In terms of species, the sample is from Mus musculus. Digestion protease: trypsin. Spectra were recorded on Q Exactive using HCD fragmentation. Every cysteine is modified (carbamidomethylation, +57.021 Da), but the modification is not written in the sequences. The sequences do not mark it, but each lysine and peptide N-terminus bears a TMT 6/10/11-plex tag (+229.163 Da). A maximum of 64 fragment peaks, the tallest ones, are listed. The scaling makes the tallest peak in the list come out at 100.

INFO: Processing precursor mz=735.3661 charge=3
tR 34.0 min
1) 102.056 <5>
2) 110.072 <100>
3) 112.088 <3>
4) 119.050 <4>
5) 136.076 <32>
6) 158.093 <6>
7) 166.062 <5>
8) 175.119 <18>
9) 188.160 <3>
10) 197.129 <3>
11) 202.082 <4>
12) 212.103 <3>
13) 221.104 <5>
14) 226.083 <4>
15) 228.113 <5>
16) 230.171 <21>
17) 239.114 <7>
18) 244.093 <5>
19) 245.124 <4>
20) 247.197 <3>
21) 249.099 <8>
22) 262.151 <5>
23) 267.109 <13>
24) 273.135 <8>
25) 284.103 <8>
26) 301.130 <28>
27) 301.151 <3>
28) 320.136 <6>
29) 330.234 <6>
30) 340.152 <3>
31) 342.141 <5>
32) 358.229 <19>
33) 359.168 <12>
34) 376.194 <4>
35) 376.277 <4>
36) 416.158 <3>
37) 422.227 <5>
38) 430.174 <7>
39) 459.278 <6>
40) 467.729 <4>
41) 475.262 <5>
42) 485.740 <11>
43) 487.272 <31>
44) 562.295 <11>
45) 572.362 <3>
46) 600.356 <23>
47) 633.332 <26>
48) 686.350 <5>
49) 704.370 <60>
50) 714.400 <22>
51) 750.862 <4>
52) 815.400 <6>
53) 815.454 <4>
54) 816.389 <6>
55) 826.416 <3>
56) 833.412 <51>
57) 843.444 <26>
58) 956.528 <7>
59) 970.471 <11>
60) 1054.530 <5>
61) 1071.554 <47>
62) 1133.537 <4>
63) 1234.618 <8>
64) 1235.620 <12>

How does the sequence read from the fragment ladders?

Neutral mass 2203.076 Da (precursor m/z 735.3661, 3+).

The y-ion series, read from the C-terminus, with a start of 19.018 (water plus a proton):
y1 175.119: +156.101 = R
y2 262.151: +87.032 = S
y3 376.194: +114.043 = N
y4 475.262: +99.068 = V
y5 562.295: +87.033 = S
y6 633.332: +71.037 = A
y7 704.370: +71.038 = A
y8 833.412: +129.042 = E
y9 970.471: +137.059 = H
y10 1133.537: +163.066 = Y
From the last y ion up to MH+: 1070.55 = an unresolved gap

The b ions, taken from the N-terminus, build up from a proton (1.007):
b1 358.229: +357.222 = Q with the terminal +229.16
b2 487.272: +129.043 = E
b3 600.356: +113.084 = L/I
b4 714.400: +114.044 = N
b5 843.444: +129.044 = E
b6 956.528: +113.084 = L/I
b7 1071.554: +115.026 = D
b8 1234.618: +163.064 = Y

The peptide assignment is QELNELDYHEAASVNSR, for which the calculated mass is 2203.071 Da. Caveat: nothing in these steps tells L from I.

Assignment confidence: 0.99
Identified fragments:
* 175.12 = y(1)
* 262.15 = y(2)
* 376.19 = y(3)
* 475.26 = y(4)
* 562.30 = y(5)
* 633.33 = y(6)
* 704.37 = y(7)
* 833.41 = y(8)
* 970.47 = y(9)
* 485.74 = y(9)++
* 1133.54 = y(10)
* 358.23 = b(1)
* 487.27 = b(2)
* 600.36 = b(3)
* 714.40 = b(4)
* 843.44 = b(5)
* 956.53 = b(6)
* 1071.55 = b(7)
* 1234.62 = b(8)
* 750.86 = b(10)++
* 158.09 = y(1)-NH3
* 245.12 = y(2)-NH3
* 359.17 = y(3)-NH3
* 273.14 = y(5)-NH3++
* 815.40 = y(8)-H2O
* 816.39 = y(8)-NH3
* 826.42 = b(5)-NH3
* 1054.53 = b(7)-NH3
* 330.23 = a(1)
* 459.28 = a(2)
* 572.36 = a(3)
* 202.08 = int NS
* 226.08 = int NE-H2O
* 239.11 = int HE-CO
* 244.09 = int NE
* 249.10 = int HE-H2O
* 267.11 = int HE
* 301.13 = int YH
* 301.15 = int SVN
* 416.16 = int DYH
* 430.17 = int YHE
* 102.06 = imm E
* 110.07 = imm H
* 112.09 = imm R-NH3
* 136.08 = imm Y
* 230.17 = cleaved tag
* 1235.62 = b(8) 13C